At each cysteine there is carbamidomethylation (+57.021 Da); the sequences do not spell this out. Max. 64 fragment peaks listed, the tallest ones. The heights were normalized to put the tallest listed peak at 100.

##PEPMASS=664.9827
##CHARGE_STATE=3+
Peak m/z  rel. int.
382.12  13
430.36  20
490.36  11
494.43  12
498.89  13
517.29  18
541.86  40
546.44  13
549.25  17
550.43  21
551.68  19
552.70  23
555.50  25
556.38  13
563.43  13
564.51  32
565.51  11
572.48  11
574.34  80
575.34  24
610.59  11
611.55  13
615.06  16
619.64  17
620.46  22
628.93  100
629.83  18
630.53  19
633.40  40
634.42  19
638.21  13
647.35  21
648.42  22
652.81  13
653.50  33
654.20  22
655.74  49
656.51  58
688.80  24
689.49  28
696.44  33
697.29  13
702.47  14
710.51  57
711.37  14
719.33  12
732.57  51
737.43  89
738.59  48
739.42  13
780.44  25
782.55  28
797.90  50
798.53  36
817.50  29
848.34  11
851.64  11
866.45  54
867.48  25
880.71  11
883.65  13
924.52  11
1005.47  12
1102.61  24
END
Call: LNLDHSSCSLEYGSPVSK
Probability correct: 90%
Modified residues: only the fixed ones; Chemical formula: C84H133N23O31S; Error: +0.2 ppm; Explained intensity: 35%; Cleavages seen: 8 of 17; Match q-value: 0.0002; Observed mass: 1991.926 Da
Peak identities: 430.36 y4, 517.29 y5, 574.34 y6, 737.43 y7, 866.45 y8, 490.36 y9^2, 883.65 y16^2, 564.51 b10^2, 628.93 b11^2, 710.51 b12^2, 782.55 b14^2, 880.71 b16^2, 738.59 y7+i, 867.48 y8+i

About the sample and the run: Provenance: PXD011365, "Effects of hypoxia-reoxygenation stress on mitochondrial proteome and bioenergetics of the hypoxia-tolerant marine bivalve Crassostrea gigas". This sample is of Magallana gigas origin. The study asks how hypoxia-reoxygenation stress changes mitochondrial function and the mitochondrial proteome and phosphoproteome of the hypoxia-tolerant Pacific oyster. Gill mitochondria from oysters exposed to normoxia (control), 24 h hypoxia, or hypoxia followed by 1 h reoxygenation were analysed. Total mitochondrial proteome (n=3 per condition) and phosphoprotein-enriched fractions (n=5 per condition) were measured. Recorded for this sample: material: gill mitochondria; extract: phosphoprotein-enriched mitochondrial proteins. Protease used: trypsin. Fragment m/z values are accurate only to about 0.5.